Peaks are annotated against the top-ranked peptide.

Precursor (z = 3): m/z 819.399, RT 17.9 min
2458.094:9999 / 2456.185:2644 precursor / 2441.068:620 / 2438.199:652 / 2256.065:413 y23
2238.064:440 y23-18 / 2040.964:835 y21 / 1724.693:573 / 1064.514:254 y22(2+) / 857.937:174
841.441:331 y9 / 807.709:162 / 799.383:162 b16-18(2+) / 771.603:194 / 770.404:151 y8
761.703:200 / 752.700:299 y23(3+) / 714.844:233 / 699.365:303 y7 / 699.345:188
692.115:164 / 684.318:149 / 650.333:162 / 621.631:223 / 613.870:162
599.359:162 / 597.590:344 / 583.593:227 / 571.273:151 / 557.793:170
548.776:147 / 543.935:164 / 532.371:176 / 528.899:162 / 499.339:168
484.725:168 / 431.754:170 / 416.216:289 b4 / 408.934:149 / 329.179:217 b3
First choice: TVQSPDDSTRAPATSTAAPATADPK, probability 90%
Formula: C101H166N30O41
Monoisotopic mass: 2455.1827 Da
Explained intensity: 28%
Source protein: Phosphate import ATP-binding protein PstB (pstB, B8GYG4)
Location: 2-26
Species: Caulobacter vibrioides
Order not shown by the fragments: T1-V2, P5-T16, P19-K25

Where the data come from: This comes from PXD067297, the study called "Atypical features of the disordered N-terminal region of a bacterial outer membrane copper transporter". Organism: Caulobacter vibrioides NA1000. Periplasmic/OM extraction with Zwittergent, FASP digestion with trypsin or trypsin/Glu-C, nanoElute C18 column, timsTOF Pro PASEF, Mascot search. Recorded for this sample: strain: NA1000; medium: PYE. Proteolytic enzyme: trypsin. Data acquired on timsTOF Pro.